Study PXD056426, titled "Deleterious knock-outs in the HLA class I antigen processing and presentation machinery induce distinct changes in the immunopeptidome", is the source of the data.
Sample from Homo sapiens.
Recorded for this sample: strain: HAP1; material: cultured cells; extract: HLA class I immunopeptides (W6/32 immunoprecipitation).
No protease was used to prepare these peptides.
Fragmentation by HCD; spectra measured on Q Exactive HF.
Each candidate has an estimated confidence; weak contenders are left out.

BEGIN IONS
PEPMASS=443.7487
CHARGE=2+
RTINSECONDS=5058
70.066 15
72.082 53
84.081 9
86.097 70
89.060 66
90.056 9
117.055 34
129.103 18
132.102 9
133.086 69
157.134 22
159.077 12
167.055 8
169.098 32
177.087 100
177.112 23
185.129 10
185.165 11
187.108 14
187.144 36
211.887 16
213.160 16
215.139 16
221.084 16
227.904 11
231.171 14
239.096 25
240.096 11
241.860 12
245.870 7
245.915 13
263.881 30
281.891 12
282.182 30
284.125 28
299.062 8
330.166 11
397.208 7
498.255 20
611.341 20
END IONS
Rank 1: TLDPAIVSA
Assignment confidence: confident
Competing matches: nothing close
Modified residues: none
Chemical formula: C39H67N9O14
Calculated monoisotopic mass: 885.4807 Da
Precursor error: +2.4 ppm
Share of listed intensity explained: 45%
Protein match: Caprin-1 (CAPRIN1, Q14444)
Location: 384-392
Fragment matches:
- 70.066: P immonium
- 72.082: V immonium
- 86.097: L/I immonium
- 90.056: y1+
- 159.077: y2-H2O+
- 177.087: y2+
- 187.144: a2+
- 215.139: b2+
- 282.182: int. PAI
- 284.125: int. DPA
- 330.166: b3+
- 397.208: int. LDPA
- 498.255: b5+
- 611.341: b6+